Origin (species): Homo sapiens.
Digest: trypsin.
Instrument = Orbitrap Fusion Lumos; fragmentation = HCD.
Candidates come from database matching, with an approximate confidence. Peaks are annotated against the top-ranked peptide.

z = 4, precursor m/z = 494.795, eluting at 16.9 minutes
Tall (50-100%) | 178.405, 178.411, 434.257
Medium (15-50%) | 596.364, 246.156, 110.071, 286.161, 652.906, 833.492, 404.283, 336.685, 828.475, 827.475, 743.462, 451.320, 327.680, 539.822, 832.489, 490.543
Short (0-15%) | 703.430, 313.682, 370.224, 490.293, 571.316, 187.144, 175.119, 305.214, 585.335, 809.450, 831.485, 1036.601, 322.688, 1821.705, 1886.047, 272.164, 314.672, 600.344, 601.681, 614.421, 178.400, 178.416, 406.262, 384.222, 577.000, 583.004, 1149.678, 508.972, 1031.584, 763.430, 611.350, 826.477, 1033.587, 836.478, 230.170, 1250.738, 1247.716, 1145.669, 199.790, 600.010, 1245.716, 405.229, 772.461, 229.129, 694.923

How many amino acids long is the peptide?
Peptide length = 11 residues.

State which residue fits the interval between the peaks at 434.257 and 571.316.
They sit 137.059 apart, and that matches histidine (H) (residue mass 137.059).

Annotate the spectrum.
y1 +K(tmtpro) (451.32); y2 +C(cam) (611.35); y4 +PT (809.45); y4++ (405.23); y6++ +LR (539.82); y7++ +L (596.36); y8++ +I (652.91); y9++ +T (703.43); b1 +(tmtpro)-E (434.26); b2 +H (571.32); b2++ (286.16); b3++ +T (336.69); b10++ (763.43); y9-NH3++ (694.92); b3-H2O++ (327.68); b4-H2O++ (384.22); a1 (406.26); precursor-H2O++++ (490.29); precursor-NH3++++ (490.54); imm. H (110.07); cleaved tag (305.21)

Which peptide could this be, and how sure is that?
1) (tmtpro)-EHTILLRPTC(cam)K(tmtpro): 99%

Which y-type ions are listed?
y1, y2, y4, y6, y7, y8 and y9.

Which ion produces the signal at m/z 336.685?
For m/z 336.685, the assignment is b3++: the first 3 residues (EHT), charge 2+.

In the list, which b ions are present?
b1, b2, b3 and b10.

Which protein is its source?
Methionine aminopeptidase 2 (METAP2, P50579), residues 459 to 469.